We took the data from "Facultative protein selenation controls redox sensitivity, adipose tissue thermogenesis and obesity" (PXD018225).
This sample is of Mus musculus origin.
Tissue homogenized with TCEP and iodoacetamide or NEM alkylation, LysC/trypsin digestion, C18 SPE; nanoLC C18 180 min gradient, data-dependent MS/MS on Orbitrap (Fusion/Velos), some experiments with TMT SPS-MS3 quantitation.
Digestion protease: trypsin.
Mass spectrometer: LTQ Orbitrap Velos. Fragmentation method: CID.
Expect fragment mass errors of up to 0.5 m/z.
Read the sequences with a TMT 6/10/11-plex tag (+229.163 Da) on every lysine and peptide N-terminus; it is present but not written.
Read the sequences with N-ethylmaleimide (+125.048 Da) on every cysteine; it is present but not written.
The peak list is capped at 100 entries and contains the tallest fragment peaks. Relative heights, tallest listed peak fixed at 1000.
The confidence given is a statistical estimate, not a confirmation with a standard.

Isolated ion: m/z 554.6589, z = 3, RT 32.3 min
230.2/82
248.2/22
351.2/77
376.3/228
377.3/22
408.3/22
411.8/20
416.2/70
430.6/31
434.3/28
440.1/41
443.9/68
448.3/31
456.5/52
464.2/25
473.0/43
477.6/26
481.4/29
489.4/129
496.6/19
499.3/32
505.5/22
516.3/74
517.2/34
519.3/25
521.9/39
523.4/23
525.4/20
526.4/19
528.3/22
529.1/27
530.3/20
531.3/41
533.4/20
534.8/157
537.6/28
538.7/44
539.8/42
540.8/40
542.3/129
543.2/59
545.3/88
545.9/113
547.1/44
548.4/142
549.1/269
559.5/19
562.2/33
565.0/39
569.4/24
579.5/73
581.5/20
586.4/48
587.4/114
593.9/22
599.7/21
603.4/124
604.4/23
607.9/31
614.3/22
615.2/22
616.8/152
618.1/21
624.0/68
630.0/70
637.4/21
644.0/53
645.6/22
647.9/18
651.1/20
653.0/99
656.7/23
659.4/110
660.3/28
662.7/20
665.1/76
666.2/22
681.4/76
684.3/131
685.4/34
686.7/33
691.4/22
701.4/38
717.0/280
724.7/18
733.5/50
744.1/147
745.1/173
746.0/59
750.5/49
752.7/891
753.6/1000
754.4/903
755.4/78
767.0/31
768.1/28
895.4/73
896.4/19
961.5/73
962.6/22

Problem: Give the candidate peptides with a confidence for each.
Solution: WERPNFNIK [0.99]

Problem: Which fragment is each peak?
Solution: y1 = 376.3; y2 = 489.4; y3 = 603.4; y4 = 750.5; y6 = 961.5; b1 = 416.2; b2 = 545.3; b3 = 701.4; b7^2 = 587.4; b3-17 = 684.3; y1 iso1 = 377.3; y3 iso1 = 604.4; b3-17 iso1 = 685.4; y6 iso1 = 962.6

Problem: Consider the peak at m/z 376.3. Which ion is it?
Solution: Peak at m/z 376.3, assigned y1: the last residue (K), charge 1+.

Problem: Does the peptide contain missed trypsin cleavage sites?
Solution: No site was missed.

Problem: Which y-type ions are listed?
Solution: y1, y2, y3, y4 and y6.

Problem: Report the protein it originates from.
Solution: Large ribosomal subunit protein bL19m (Mrpl19, Q9D338), residues 233 to 241.